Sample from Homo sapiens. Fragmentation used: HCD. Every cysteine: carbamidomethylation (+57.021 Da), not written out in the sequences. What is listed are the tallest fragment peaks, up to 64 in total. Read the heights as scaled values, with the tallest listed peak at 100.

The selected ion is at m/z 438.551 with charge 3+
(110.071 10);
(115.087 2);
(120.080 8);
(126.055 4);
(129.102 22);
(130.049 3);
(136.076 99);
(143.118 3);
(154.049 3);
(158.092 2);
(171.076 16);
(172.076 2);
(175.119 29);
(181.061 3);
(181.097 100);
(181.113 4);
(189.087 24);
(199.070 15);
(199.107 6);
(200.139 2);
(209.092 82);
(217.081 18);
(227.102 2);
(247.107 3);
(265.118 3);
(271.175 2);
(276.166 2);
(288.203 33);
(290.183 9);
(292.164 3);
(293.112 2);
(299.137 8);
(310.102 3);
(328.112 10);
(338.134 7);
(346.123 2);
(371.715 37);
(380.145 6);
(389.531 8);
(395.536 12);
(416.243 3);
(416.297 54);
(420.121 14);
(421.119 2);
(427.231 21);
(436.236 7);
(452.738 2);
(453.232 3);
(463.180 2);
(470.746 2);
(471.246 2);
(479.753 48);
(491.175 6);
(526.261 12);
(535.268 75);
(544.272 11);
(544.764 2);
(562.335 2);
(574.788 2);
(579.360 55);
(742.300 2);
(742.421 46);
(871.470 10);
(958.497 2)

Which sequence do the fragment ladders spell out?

Neutral mass 1312.631 Da (precursor m/z 438.551, 3+).

Here is the y series, read from the C-terminus and starting from water plus a proton (19.018):
y1 175.119: +156.101 = R
y2 288.203: +113.084 = L/I
y3 416.297: +128.094 = K
y4 579.360: +163.063 = Y
y5 742.421: +163.061 = Y
y6 871.470: +129.049 = E
y7 958.497: +87.027 = S
Step from the last y ion to MH+: 355.14 = a stretch of undetermined residues

These singly charged ions give only part of the sequence: {355.14}SEYYKLR. L is written for L/I.

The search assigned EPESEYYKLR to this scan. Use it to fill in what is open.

EPE accounts for the 355.14 gap (calc. 355.138).
The peptide's calculated mass is 1312.630 Da.

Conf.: 99%
Peak labels:
imm(Y) 136.076
b2-H2O 209.092
y8-H2O^2 535.268
y4 579.360
y3 416.297
y7^2 479.753
y5 742.421
y5^2 371.715
y2 288.203
y1 175.119
int(ES-CO) 189.087
y6-H2O^2 427.231
int(ES) 217.081
int(ES-H2O) 199.070
y9^3 395.536
y8^2 544.272
int(ESE-H2O) 328.112
y6 871.470
y4^2 290.183
b3-H2O 338.134
y6^2 436.236
int(SEY) 380.145
a2 199.107
int(EY-CO) 265.118
int(YK) 292.164
y2-NH3 271.175
b2 227.102
y7 958.497
y1-NH3 158.092
y7-H2O^2 M+1 471.246
int(EY) 293.112
y4-NH3 562.335
y7-H2O^2 470.746
y3-NH3^2 200.139
int(ESE) 346.123